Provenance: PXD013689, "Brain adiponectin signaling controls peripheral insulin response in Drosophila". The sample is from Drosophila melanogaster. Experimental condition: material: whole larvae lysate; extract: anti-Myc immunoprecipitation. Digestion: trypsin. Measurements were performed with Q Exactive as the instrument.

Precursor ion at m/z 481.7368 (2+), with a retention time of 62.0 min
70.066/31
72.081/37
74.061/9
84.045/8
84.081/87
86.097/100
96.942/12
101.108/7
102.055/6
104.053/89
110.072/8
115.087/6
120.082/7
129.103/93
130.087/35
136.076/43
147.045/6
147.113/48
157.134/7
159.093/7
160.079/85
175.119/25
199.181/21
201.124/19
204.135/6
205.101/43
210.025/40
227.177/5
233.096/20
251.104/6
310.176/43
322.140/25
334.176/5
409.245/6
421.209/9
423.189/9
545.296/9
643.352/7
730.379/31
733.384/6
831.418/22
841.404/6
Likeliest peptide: MTSYAVYK (0.99)
Modifications: none; Monoisotopic mass: 961.4579 Da; Explained intensity: 61%; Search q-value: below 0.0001; Protein: AT07585p (cg12493, Q9VZ88); Organism: Drosophila melanogaster; Observed mass: 961.459 Da
Labelled peaks: 129.103 (y1-H2O), 104.053 (imm(M)), 84.081 (imm(K-NH3)), 147.113 (y1), 136.076 (imm(Y)), 205.101 (a2), 310.176 (y2), 72.081 (imm(V)), 130.087 (y1-NH3), 730.379 (y6), 322.140 (int SYA), 831.418 (y7), 233.096 (b2), 423.189 (int TSYA), 74.061 (imm(T)), 421.209 (int SYAV), 643.352 (y5), 101.108 (imm(K)), 409.245 (y3), 334.176 (int YAV)